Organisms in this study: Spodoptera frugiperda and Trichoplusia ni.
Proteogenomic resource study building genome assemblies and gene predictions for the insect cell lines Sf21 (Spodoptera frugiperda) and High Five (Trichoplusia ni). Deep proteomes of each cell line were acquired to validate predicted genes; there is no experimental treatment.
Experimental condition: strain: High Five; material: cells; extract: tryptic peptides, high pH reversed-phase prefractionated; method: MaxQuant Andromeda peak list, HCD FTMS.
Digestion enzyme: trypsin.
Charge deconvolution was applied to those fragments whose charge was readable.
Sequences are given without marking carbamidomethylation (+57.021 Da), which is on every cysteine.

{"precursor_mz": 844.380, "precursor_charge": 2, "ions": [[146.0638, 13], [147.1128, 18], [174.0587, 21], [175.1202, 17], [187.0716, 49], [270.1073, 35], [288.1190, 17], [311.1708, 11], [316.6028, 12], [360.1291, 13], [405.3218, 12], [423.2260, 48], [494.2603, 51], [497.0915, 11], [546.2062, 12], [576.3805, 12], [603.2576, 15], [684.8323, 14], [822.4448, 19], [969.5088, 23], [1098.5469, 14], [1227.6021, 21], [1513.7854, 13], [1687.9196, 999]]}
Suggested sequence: (+42.01)-MGETEEFNTLAFEK
Probability correct: 99%
Mods: acetylation on the N-terminus; Formula: C74H110N16O27S; Explained intensity: 16%; Backbone bonds with an ion: 9 of 13
Ions assigned:
y(4)	494.2603
y(3)	423.2260
y(8)	969.5088
y(10)	1227.6021
b(1)	174.0587
y(7)	822.4448
y(1)	147.1128
y(9)	1098.5469
a(1)	146.0638
b(3)	360.1291